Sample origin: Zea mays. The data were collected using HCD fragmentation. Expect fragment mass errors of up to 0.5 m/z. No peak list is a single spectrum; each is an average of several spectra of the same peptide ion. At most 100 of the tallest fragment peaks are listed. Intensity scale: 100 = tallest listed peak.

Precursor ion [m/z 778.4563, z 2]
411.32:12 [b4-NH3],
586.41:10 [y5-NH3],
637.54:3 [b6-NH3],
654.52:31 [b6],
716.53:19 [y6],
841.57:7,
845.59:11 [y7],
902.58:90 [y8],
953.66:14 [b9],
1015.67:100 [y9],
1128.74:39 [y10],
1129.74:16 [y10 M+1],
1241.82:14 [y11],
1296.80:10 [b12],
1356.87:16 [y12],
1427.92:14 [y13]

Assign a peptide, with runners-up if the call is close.
KADLILGEIQSQIK
Match confidence: near certain, 99%

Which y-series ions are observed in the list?
y6, y7, y8, y9, y10, y11, y12 and y13.

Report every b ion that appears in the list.
b6, b9 and b12.

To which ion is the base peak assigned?
The ion at m/z 1015.67 is y9, corresponding to the last 9 residues (LGEIQSQIK), charge 1+.

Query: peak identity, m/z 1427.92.
Identity of m/z 1427.92: y13 - the last 13 residues (ADLILGEIQSQIK), charge 1+.